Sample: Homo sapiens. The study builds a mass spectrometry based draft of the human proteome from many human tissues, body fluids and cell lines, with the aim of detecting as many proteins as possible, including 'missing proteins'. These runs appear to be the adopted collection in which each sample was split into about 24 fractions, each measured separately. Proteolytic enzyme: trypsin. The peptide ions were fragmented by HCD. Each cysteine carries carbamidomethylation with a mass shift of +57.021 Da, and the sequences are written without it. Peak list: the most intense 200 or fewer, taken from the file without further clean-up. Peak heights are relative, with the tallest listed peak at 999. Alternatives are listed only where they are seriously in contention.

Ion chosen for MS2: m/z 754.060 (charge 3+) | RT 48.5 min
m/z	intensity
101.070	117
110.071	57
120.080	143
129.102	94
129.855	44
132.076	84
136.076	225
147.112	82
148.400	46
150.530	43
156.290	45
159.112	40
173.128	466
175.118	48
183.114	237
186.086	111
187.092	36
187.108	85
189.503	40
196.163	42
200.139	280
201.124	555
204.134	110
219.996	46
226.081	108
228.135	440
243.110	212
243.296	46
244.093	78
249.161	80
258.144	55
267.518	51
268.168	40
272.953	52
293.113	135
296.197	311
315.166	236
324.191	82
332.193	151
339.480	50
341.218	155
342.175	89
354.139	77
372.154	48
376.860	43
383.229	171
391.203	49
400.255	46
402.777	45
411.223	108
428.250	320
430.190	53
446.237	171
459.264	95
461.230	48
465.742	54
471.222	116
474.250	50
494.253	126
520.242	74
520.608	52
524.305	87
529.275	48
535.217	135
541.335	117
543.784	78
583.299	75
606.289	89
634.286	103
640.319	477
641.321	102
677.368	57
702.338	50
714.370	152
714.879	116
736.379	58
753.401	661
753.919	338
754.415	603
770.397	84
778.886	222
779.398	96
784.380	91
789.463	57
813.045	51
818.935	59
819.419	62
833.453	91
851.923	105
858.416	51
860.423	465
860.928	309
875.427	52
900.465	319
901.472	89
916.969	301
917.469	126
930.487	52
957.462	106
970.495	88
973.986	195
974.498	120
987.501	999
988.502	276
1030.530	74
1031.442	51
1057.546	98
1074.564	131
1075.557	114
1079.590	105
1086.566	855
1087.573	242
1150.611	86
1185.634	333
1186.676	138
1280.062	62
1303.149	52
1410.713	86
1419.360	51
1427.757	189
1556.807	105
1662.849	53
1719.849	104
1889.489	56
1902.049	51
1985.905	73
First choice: LSLNLYENQVVSFLGHNGAGK (prob. 99%)
Mods: none
Theoretical neutral mass: 2259.1648 Da
What each peak is:
- imm Q, 101.070
- imm H, 110.071
- imm F, 120.080
- y1-H2O, 129.102
- imm Y, 136.076
- y1, 147.112
- a2, 173.128
- b2-H2O, 183.114
- GAG internal, 186.086
- GAG internal iso1, 187.092
- y2-NH3, 187.108
- LN-CO internal, 200.139
- b2, 201.124
- y2, 204.134
- EN-H2O internal, 226.081
- LN internal, 228.135
- NQ internal, 243.110
- EN internal, 244.093
- y3-NH3, 258.144
- YE internal, 293.113
- b3-H2O, 296.197
- y4-NH3, 315.166
- y4, 332.193
- LNL internal, 341.218
- NQV internal, 342.175
- a4, 400.255
- b4-NH3, 411.223
- b4, 428.250
- y5, 446.237
- ENQV internal, 471.222
- y10²⁺, 494.253
- NLYE internal, 520.242
- b5-NH3, 524.305
- YENQ internal, 535.217
- b5, 541.335
- y11²⁺, 543.784
- y6, 583.299
- y7, 640.319
- y7 iso1, 641.321
- y14²⁺, 714.370
- y8-NH3, 736.379
- y15²⁺, 778.886
- b7, 833.453
- y16-NH3²⁺, 851.923
- y16²⁺, 860.423
- y16²⁺ iso1, 860.928
- y9, 900.465
- y9 iso1, 901.472
- y17²⁺, 916.969
- y17²⁺ iso1, 917.469
- y18²⁺, 973.986
- y10, 987.501
- y10 iso1, 988.502
- y19²⁺, 1030.530
- b20²⁺, 1057.546
- y11, 1086.566
- y11 iso1, 1087.573
- y12, 1185.634
- y14-NH3, 1410.713
- y14, 1427.757
- y15, 1556.807
- y16, 1719.849